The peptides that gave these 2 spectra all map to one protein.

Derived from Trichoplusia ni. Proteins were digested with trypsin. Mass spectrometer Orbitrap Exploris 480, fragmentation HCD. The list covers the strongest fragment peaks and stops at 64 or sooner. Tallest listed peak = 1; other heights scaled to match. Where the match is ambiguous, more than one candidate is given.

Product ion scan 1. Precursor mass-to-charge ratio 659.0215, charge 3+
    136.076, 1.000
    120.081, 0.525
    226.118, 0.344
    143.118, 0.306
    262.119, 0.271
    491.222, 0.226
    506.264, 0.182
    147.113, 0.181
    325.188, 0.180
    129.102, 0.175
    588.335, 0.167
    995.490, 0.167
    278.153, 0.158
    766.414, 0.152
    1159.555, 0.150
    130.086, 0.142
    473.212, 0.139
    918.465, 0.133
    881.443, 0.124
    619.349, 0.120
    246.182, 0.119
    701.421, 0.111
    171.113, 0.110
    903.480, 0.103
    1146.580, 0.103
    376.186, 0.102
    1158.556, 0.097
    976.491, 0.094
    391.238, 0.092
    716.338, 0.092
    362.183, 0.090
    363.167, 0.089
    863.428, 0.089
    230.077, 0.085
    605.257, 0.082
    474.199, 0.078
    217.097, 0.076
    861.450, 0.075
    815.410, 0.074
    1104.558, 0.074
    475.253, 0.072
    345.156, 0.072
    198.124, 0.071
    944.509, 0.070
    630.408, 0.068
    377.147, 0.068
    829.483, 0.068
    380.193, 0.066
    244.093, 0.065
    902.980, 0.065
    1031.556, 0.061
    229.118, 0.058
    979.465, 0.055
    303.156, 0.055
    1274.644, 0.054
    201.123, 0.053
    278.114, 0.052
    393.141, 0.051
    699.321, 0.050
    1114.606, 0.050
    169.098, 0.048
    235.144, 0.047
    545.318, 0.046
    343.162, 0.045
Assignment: GIEERLYGLDQLLNDVK
How sure: secure, 99%
Ions assigned: y1-H2O 129.102, y1-NH3 130.086, immonium Y 136.076, a2 143.118, y1 147.113, b2 171.113, y2 246.182, internal LND 343.162, y4 475.253, y5 588.335, y6 701.421, y7 829.483, b7 861.450, y15²⁺ 902.980, y15²⁺ 13C 903.480, b8 918.465, y8 944.509, b9 1031.556, y10 1114.606, b10 1146.580, b11 1274.644

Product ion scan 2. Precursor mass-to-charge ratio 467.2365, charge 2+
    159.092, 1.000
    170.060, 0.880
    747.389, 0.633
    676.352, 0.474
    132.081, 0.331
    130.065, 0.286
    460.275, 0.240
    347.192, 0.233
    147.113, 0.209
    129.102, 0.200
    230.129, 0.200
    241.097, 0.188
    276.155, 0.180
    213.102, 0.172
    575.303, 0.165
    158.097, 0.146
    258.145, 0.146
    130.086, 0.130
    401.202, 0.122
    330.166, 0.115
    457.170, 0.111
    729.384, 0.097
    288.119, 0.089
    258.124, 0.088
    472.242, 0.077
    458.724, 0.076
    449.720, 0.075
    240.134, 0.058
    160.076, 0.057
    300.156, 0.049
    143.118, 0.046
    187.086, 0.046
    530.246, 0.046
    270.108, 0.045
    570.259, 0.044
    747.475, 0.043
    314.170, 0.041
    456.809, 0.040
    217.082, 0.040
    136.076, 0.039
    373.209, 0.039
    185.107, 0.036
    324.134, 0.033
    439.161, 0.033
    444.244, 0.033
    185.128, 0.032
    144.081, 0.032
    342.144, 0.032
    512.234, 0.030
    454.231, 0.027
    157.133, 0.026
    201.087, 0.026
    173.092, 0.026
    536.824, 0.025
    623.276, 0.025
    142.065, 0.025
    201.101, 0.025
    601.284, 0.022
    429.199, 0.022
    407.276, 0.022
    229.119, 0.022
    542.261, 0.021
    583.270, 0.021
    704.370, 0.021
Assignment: WATDLAEK
How sure: secure, 99%
Ions assigned: y1-H2O 129.102, y1-NH3 130.086, y1 147.113, internal LA-CO 157.133, immonium W 159.092, internal AT 173.092, internal LA 185.128, internal AE 201.087, internal TD 217.082, internal DL 229.119, a2 230.129, b2 258.124, y2-H2O 258.145, internal ATD-H2O 270.108, y2 276.155, internal ATD 288.119, internal DLA 300.156, internal LAE 314.170, y3-NH3 330.166, y3 347.192, internal ATDL 401.202, internal DLAE 429.199, precursor-NH3²⁺ 458.724, y4 460.275, y5 575.303, y6 676.352, y7-H2O 729.384, y7 747.389

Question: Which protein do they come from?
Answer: RB1-inducible coiled-coil protein 1 isoform X1 (LOC113501058, A0A7E5WB03).

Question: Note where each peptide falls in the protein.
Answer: GIEERLYGLDQLLNDVK (388-404), WATDLAEK (540-547).

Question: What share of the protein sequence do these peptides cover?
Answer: That is 25 of 1327 residues, so 2%.